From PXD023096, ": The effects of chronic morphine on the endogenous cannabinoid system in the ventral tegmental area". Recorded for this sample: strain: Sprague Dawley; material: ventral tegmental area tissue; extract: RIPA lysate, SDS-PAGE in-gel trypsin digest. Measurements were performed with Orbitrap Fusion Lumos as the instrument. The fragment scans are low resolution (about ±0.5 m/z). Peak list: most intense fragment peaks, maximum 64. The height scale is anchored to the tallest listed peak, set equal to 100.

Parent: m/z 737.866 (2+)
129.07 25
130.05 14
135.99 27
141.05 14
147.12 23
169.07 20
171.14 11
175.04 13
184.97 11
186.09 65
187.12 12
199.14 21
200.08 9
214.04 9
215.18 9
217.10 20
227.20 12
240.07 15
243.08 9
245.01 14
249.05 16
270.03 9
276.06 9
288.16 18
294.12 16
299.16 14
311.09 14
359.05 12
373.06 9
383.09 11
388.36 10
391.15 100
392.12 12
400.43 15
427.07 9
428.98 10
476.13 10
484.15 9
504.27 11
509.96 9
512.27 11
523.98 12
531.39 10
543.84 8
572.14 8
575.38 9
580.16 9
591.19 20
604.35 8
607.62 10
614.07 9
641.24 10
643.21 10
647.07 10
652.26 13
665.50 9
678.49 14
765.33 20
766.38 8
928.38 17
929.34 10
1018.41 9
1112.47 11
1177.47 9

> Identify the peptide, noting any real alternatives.
ANITM(ox)YSSSLPFK 99%

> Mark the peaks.
y(1)-H2O (129.07); immonium Y (135.99); y(1) (147.12); b(2)-NH3 (169.07); b(2) (186.09); y(2)-H2O (276.06); y(2) (294.12); b(3) (299.16); b(4)-NH3 or y(7)^2 (383.09); y(3) (391.15); y(3) isotope (392.12); y(4) (504.27); y(5) (591.19); y(6) (678.49); y(7) (765.33); y(7) isotope (766.38); y(8) (928.38); y(8) isotope (929.34)